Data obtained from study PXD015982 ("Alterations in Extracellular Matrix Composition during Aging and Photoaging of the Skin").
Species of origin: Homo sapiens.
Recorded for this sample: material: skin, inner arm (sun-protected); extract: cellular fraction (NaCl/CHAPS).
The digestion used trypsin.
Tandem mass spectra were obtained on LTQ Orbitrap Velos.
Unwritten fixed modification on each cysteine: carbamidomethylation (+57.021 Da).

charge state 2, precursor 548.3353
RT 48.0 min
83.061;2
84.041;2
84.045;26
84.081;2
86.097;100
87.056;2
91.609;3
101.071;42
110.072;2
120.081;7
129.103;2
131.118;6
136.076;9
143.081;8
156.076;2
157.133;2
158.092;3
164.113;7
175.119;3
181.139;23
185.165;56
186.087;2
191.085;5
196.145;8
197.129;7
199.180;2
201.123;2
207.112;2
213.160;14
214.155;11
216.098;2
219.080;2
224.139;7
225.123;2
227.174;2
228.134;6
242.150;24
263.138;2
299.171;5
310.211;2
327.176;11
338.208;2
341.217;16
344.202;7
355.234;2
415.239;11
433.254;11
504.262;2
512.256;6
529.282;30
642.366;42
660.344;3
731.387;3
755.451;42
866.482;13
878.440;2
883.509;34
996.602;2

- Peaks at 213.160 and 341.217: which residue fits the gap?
  Gap: 128.057 | Match: glutamine (Q) | Residue mass: 128.059

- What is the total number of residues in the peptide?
  Residue count: 9.

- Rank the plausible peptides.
  VIQLVRDPR (98%)

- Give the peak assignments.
  imm. Q-NH3 (84.045); imm. L/I (86.097); imm. Q (101.071); y1-NH3 (158.092); y1 (175.119); a2 (185.165); b2 (213.160); int. IQ-CO (214.155); int. IQ (242.150); b3 (341.217); b6++ (355.234); y7-H2O++ (433.254); y5 (642.366); y6 (755.451); y7-NH3 (866.482); y7 (883.509); y8 (996.602)